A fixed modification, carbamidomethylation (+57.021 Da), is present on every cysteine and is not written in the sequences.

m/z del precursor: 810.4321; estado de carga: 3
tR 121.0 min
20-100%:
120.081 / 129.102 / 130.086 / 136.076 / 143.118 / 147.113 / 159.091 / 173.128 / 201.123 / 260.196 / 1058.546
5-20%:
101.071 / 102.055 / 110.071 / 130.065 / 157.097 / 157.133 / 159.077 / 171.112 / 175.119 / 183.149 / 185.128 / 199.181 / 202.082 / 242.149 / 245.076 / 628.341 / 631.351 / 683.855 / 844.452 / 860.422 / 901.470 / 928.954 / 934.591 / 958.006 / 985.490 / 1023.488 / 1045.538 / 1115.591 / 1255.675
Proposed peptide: SLLSNLDEVKKEREGLENDLK, highly likely, 90%
Calculated monoisotopic mass: 2428.2809 Da
Mass error: -2.7 ppm
Cleavages seen: 6 of 20
Source protein: Programmed cell death 6-interacting protein (PDCD6IP, Q8WUM4)
Observed mass: 2428.274 Da
Interpreted peaks: {"147.113": "y1", "260.196": "y2", "901.470": "y15(2+)", "958.006": "y16(2+)", "1058.546": "y18(2+)", "201.123": "b2", "129.102": "y1-H2O", "130.086": "y1-NH3", "173.128": "a2", "102.055": "E immonium"}

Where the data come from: Species sampled: Homo sapiens. Conditions of this sample: material: primary fibroblasts; treatment: interleukin 1-beta; extract: cytoplasmic fraction; method: Q Exactive, data-dependent, label-free. Protein cleavage by trypsin. Precursor fragmentation: HCD.